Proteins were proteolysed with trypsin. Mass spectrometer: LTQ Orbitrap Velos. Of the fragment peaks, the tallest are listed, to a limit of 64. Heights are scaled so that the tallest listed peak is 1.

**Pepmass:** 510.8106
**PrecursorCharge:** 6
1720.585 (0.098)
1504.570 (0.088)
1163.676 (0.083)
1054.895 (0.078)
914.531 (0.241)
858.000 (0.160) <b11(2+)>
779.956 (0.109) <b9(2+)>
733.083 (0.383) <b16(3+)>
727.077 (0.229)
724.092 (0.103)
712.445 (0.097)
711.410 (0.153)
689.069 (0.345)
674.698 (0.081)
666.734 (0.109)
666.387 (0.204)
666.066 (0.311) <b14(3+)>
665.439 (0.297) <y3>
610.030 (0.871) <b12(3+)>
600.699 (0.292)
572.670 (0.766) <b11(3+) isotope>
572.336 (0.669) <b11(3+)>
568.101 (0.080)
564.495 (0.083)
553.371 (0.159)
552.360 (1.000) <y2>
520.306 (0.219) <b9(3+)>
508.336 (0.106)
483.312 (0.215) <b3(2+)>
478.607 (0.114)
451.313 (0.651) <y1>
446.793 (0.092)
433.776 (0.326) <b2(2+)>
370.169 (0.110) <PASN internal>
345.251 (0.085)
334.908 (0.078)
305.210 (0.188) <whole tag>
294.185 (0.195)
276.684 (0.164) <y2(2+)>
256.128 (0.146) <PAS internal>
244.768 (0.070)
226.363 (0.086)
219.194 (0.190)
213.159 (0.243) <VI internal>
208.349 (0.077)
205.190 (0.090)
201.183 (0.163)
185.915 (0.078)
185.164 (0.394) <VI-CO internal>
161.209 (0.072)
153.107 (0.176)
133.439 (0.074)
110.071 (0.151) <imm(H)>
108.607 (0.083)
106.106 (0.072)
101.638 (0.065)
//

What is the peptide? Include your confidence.
(itraq8)-EK(itraq8)VTGAQVHVGIPASNVVITK(itraq8) 99%

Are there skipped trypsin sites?
Cleavage was missed after K2, for a total of 1.